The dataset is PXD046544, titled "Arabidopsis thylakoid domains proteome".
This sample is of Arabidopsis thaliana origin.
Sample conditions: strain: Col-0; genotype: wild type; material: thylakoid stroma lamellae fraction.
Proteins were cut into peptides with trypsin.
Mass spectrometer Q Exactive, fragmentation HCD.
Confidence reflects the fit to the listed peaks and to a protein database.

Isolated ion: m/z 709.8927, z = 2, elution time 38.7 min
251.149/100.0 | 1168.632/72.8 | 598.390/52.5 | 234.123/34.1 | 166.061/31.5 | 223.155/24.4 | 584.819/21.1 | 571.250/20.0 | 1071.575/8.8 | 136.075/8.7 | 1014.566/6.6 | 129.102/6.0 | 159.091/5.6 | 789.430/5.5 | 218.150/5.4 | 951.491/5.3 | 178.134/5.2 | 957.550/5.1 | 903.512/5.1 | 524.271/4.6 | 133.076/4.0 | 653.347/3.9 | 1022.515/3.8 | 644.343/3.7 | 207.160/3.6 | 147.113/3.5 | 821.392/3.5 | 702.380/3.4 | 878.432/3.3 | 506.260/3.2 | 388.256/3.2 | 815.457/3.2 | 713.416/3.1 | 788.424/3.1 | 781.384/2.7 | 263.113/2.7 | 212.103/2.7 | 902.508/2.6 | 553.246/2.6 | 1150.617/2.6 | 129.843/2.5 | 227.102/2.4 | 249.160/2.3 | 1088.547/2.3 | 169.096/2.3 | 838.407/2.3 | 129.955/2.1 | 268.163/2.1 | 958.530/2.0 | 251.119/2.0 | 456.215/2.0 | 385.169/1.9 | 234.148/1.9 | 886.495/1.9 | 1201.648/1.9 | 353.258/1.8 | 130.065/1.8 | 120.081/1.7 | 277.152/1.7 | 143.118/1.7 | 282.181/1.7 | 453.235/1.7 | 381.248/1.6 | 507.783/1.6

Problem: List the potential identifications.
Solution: LHPGGPFDPLGLAK
Conf.: 0.99

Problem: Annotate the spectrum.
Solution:
120.081,Imm-F
129.102,y1-H2O+
147.113,y1+
212.103,PGG internal
218.150,y2+
223.155,a2+
251.149,b2+
268.163,PLG internal
381.248,PLGL internal
388.256,y4+
507.783,y10++
571.250,PGGPFD internal
584.819,y12++
598.390,y6+
644.343,y13-H2O++
653.347,y13++
713.416,y7+
821.392,b8+
1014.566,y10+
1071.575,y11+
1088.547,b11+
1150.617,y12-H2O+
1168.632,y12+

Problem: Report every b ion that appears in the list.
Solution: b2, b8 and b11.